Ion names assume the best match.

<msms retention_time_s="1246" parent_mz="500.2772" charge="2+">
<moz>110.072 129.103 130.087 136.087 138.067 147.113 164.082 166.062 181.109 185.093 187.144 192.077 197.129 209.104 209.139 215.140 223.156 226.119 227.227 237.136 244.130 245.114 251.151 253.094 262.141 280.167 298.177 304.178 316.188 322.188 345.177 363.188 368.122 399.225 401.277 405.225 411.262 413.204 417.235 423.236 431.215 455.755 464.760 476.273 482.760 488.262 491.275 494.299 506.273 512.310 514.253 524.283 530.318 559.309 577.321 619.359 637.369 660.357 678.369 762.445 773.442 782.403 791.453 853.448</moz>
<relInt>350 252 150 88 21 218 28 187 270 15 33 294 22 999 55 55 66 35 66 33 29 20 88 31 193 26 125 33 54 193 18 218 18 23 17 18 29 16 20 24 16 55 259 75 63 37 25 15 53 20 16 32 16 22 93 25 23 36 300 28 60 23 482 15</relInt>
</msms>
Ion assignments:
ion	m/z
y1	147.113
y2	262.141
y3	363.188
y4	476.273
y5	577.321
b4	423.236
b5	524.283
b6	637.369
b8	853.448
y1-H2O	129.103
y1-NH3	130.087
y2-H2O	244.130
y2-NH3	245.114
y3-H2O	345.177
y5-H2O	559.309
b4-H2O	405.225
b5-H2O	506.273
b6-H2O	619.359
prec-H2O^2+	491.275
internal TLT-H2O	298.177
internal TLT	316.188
internal TLTD	431.215
imm(H)	110.072
What it could be: {"HTIATLTDK": "possible, 50%", "HTIALTTDK": "unlikely, 25%", "something else": "unlikely, 25%"}

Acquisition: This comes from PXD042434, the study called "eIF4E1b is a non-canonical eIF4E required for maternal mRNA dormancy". Sample organism: Danio rerio. The study asks how the germline-specific cap-binding protein eIF4E1b stores and represses maternal mRNAs in zebrafish. Interaction partners were identified by anti-GFP immunoprecipitation with mass spectrometry from oocytes and embryos expressing GFP-tagged eIF4E1b or eIF4E1c, with wild-type lysates as bead controls. TMT proteomics of embryo stages and proteomics of mutant gonads were also performed. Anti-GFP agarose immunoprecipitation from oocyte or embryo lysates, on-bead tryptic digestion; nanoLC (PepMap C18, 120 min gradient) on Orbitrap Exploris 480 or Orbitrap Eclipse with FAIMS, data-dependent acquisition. The proteins had been digested by trypsin. Fragmented using HCD.